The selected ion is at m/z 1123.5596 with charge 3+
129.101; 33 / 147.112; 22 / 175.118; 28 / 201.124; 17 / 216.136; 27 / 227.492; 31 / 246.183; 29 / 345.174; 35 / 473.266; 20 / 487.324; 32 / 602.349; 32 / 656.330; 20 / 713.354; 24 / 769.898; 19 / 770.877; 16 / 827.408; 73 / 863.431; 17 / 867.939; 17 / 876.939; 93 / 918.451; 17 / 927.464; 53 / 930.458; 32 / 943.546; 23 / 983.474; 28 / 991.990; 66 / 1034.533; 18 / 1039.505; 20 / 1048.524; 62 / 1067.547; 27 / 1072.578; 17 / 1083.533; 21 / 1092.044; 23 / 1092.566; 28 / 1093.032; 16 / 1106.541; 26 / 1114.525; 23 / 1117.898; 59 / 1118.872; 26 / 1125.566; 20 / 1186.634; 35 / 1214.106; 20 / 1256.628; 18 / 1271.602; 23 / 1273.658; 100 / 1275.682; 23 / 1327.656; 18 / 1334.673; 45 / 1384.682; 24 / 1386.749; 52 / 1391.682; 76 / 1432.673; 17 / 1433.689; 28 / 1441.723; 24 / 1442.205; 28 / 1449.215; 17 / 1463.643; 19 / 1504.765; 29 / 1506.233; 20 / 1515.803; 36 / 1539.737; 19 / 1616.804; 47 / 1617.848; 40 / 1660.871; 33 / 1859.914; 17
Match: KTDKPRPEDKDDLDVTELSNEDLLDQLVK [90%]
Molecular formula: C143H238N38O55
Calculated mass: 3367.6995 Da
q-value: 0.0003
Protein: Thymopoietin (TMPO, F1MCA8)
Residues: 98-126
Taxon: Bos taurus
Residues the ladder does not order: K1-D3, P5-D9, K10-D12, D22-L23, Q26-L27
Peak labels:
m/z 129.101: y1-H2O
m/z 147.112: y1
m/z 201.124: internal-VT
m/z 246.183: y2
m/z 345.174: b3
m/z 473.266: b4
m/z 487.324: y4
m/z 602.349: y5
m/z 713.354: b12++
m/z 769.898: b13++
m/z 827.408: b14++
m/z 867.939: b15-H2O++
m/z 876.939: b15++
m/z 918.451: b16-H2O++
m/z 927.464: b16++
m/z 943.546: y8
m/z 983.474: b17-NH3++
m/z 991.990: b17++
m/z 1039.505: b18-H2O++
m/z 1048.524: b18++
m/z 1067.547: b9
m/z 1072.578: y9
m/z 1083.533: b19-NH3++
m/z 1092.044: b19++
m/z 1117.898: parent-NH3+++
m/z 1186.634: y10
m/z 1256.628: y11-NH3
m/z 1273.658: y11
m/z 1327.656: b23++
m/z 1386.749: y12
m/z 1391.682: y24-NH3++
m/z 1432.673: b25-H2O++
m/z 1441.723: b25++
m/z 1515.803: y13

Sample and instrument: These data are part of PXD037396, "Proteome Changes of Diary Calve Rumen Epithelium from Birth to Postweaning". Sample from Bos taurus. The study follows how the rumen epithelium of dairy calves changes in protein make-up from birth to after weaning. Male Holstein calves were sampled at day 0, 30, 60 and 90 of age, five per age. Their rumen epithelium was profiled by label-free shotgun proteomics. The sample: strain: Holstein; material: rumen epithelium. The protease here was trypsin. Precursors were fragmented using HCD; instrument: Q Exactive HF.